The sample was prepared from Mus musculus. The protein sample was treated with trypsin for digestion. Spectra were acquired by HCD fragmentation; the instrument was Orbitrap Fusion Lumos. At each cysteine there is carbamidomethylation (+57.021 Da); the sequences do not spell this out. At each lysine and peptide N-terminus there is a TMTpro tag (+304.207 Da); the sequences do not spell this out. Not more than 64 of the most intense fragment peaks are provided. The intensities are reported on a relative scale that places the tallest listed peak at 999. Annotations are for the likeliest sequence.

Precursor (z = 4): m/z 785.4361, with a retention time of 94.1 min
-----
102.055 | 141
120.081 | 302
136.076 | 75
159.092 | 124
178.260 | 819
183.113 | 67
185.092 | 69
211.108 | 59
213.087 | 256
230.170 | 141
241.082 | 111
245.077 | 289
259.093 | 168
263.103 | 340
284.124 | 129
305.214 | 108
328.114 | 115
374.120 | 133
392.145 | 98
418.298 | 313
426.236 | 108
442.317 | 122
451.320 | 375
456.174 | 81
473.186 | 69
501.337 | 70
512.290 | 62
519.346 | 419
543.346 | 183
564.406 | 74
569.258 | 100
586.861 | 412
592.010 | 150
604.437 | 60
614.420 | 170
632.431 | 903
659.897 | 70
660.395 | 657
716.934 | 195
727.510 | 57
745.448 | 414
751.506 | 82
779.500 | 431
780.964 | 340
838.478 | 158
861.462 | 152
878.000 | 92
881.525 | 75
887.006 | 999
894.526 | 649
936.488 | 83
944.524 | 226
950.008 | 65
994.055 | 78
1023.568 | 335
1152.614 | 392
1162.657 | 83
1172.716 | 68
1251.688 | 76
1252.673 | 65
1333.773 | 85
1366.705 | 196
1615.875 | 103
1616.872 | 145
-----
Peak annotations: 451.320 y1 +K | 442.317 y2^2 +K | 543.346 y4^2 +SD | 1172.716 y5 +S | 586.861 y5^2 | 660.395 y6^2 +F | 716.934 y7^2 +L | 745.448 y8^2 +G | 780.964 y9^2 +A | 838.478 y10^2 +D | 887.006 y11^2 +P | 944.524 y12^2 +D | 994.055 y13^2 +V | 418.298 b1 +L | 519.346 b2 +T | 632.431 b3 +I | 779.500 b4 +F | 894.526 b5 +D | 1023.568 b6 +E | 1152.614 b7 +E | 1251.688 b8 +V | 1366.705 b9 +D | 878.000 y11-H2O^2 | 501.337 b2-H2O | 614.420 b3-H2O | 604.437 a3 | 751.506 a4 | 185.092 internal DP-CO | 213.087 internal DP | 241.082 internal EE-H2O | 245.077 internal DE | 259.093 internal EE | 263.103 internal FD | 284.124 internal PDA | 328.114 internal DPD | 374.120 internal DEE | 392.145 internal FDE | 473.186 internal DEEV | 102.055 imm. E | 120.081 imm. F | 305.214 whole tag
Assignment: LTIFDEEVDPDAGLFSSDKK (confidence 99%)
Modifications: only the fixed ones
Chemical formula: C123[13C]21H227N25[15N]6O45
Calculated mass: 3137.6954 Da
Explained intensity: 79%
Backbone bonds with an ion: 18 of 19
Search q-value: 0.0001
Source protein: HCLS1-binding protein 3 (Hs1bp3, Q3TC93)
Organism: Mus musculus
Measured neutral mass: 3137.715 Da
Order taken from the database: S17-D18